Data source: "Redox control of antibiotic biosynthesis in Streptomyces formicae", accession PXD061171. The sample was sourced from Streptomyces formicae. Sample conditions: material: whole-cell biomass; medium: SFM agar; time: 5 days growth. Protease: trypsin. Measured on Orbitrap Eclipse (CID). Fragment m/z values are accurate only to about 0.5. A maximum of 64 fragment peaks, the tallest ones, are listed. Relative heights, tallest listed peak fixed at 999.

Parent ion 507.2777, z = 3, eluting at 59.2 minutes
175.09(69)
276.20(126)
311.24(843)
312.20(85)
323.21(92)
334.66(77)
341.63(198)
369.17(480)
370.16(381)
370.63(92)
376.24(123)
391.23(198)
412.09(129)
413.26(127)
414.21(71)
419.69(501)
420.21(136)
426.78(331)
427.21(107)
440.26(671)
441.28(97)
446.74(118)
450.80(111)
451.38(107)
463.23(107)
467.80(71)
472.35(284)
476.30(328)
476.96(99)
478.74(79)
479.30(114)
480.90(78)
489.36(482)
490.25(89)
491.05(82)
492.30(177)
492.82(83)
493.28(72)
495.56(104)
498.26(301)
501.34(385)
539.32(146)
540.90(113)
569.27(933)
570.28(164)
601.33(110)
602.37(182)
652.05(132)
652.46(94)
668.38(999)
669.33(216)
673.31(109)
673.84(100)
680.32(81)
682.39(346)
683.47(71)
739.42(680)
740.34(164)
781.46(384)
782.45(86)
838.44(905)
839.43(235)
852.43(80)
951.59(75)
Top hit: [TMTpro]-AYELGLEAGHR, 99%
Modified residues: a TMTpro tag on the N-terminus
Bonds covered: 10 of 10
From protein: PNPLA domain-containing protein (KY5_6746c, A0A291QJW7)
Species: Streptomyces formicae
Labelled peaks:
y1	175.09
y5-18(2+)	276.20
y2	312.20
b3(2+)	334.66
y6(2+)	341.63
y3	369.17
b1	376.24
b5(2+)	419.69
y8(2+)	426.78
y4	440.26
y4 isotope	441.28
b6(2+)	476.30
p-18(3+)	501.34
b2	539.32
b7(2+)	540.90
y5	569.27
y5 isotope	570.28
b3	668.38
b3 isotope	669.33
b10(2+)	673.31
y6	682.39
y6 isotope	683.47
y7	739.42
y7 isotope	740.34
b4	781.46
b4 isotope	782.45
b5	838.44
b5 isotope	839.43
y8	852.43
b6	951.59